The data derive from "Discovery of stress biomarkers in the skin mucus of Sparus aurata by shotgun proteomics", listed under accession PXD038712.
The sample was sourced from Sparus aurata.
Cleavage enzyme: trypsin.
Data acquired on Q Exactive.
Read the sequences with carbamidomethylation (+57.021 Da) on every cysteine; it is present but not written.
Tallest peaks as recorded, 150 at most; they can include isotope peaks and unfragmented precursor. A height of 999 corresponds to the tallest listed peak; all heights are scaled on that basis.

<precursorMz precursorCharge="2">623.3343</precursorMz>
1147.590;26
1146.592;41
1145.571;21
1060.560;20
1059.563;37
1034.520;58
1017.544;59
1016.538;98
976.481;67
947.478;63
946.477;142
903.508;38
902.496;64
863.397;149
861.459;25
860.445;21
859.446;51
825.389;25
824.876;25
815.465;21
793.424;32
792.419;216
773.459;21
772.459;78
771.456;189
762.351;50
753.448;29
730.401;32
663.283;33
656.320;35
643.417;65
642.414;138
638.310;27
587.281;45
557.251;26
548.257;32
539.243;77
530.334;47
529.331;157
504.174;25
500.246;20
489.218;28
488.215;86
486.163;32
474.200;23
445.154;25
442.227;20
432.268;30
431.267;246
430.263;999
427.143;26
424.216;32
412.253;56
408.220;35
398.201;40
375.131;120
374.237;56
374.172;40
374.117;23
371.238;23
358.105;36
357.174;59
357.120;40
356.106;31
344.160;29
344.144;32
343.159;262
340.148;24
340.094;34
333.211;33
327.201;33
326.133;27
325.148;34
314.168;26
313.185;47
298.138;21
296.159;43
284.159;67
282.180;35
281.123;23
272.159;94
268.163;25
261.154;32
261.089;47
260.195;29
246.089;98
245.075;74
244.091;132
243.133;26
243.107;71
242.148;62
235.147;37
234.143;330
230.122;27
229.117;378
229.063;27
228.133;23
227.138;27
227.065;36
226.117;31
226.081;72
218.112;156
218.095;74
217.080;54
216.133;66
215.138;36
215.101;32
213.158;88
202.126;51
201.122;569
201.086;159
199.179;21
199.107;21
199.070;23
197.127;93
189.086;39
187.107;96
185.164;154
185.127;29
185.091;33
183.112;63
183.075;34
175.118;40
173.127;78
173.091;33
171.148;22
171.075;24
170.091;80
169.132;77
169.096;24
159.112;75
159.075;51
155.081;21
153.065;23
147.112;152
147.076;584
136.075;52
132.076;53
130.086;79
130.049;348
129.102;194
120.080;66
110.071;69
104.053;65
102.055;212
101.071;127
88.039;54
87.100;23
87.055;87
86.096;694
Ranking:
1. VSLSEENINLK - 90%
Calculated mass: 1244.6612 Da | Explained intensity: 18% | Backbone bonds with an ion: 8 of 10 | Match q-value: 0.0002 | Protein match: TBC1 domain family member 13 (TBC1D13, A0A671YGB6) | Protein's organism: Sparus aurata | Order not fixed by the main ion series: E6-I8
Fragment ions:
* 86.10 = imm(L/I)
* 102.06 = imm(E)
* 129.10 = y1-H2O
* 147.11 = y1
* 946.48 = y8
* 187.11 = b2
* 87.06 = imm(N)
* 130.09 = y1-NH3
* 159.11 = a2
* 947.48 = y8 isotope
* 374.24 = y3
* 859.45 = y7
* 1146.59 = y10
* 1059.56 = y9
* 282.18 = b3-H2O
* 730.40 = y6
* 260.20 = y2
* 1147.59 = y10 isotope
* 169.10 = b2-H2O
* 87.10 = imm(L/I) isotope
* 860.45 = y7 isotope
* 1060.56 = y9 isotope
Looks chimeric with: VENMELVPVSK (2+, m/z 622.83): b2 229.12, y2 234.14, y3 333.21, b3 343.16, y4 430.26, b4 474.20, y5 529.33, y6 642.41, y7 771.46, y8 902.50, y9 1016.54